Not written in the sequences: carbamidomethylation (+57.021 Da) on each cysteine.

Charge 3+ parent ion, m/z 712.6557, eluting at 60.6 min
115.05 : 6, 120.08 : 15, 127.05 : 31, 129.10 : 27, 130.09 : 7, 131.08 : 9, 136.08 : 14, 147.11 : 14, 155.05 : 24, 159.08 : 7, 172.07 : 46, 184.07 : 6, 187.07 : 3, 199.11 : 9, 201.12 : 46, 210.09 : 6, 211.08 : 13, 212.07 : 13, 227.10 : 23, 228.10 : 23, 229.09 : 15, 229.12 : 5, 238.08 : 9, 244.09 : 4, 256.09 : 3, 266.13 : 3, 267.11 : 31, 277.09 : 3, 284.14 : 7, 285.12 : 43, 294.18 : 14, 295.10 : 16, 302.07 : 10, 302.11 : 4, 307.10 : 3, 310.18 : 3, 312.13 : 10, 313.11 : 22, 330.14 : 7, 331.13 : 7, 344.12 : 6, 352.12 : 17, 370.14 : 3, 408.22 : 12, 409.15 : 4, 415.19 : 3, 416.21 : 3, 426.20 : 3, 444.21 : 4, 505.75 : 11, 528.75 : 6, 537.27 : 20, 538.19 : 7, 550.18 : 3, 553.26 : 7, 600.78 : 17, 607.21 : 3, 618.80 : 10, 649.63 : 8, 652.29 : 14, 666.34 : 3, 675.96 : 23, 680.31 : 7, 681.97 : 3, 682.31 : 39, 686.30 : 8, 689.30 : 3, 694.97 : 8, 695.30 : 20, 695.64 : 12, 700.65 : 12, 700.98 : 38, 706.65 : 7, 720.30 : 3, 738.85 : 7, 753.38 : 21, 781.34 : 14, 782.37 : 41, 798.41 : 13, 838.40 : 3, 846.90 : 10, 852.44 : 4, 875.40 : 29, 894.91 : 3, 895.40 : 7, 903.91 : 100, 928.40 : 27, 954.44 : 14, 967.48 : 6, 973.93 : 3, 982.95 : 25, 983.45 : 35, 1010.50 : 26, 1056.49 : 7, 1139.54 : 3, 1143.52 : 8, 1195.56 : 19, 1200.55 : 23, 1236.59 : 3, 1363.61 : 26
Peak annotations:
147.11 y1 +K
294.18 y2 +F
408.22 y3 +N
537.27 y4 +E
652.29 y5 +D
781.34 y6 +E
928.40 y7 +F
1056.49 y8 +K
528.75 y8++
1143.52 y9 +S
1200.55 y10 +G
600.78 y10++
1363.61 y11 +Y
682.31 y11++
738.85 y12++ +I
782.37 y13++ +S
846.90 y14++ +E
875.40 y15++ +G
903.91 y16++ +G
954.44 y17++ +T
982.95 y18++ +G
172.07 b2 +GN
229.09 b3 +G
330.14 b4 +T
129.10 y1-H2O
130.09 y1-NH3
894.91 y16-H2O++
895.40 y16-NH3++
973.93 y18-H2O++
155.05 b2-NH3
211.08 b3-H2O
212.07 b3-NH3
312.13 b4-H2O
313.11 b4-NH3
370.14 b5-NH3
706.65 prec-H2O+++
115.05 int. GG
131.08 int. GT-CO
159.08 int. GT
187.07 int. GE
201.12 int. SI
244.09 int. EN
331.13 int. GGES
120.08 immonium F
136.08 immonium Y
983.45 y18++ M+1
Candidate sequences:
#1 GNGTGGESIYGSKFEDENFK (0.99)
Chemical formula: C92H134N24O35 | Error: +0.4 ppm | Explained intensity: 59% | Bond coverage: 18 of 19 | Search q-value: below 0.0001 | From protein: Peptidyl-prolyl cis-trans isomerase CYP19-3 (CYP19-3, Q38867) | Neutral mass: 2134.945 Da
Likely co-fragmented peptide: DIGGNDVSLDQYK, charge 2, m/z 712.34; its peaks: b2 229.12, y2 310.18, y4 553.26, y5 666.34, y6 753.38, y7 852.44, y8 967.48, y11 1195.56

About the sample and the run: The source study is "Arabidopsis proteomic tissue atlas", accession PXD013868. Species of origin: Arabidopsis thaliana. Peptides were produced with trypsin as the protease. Instrument: Q Exactive HF; fragmentation: HCD.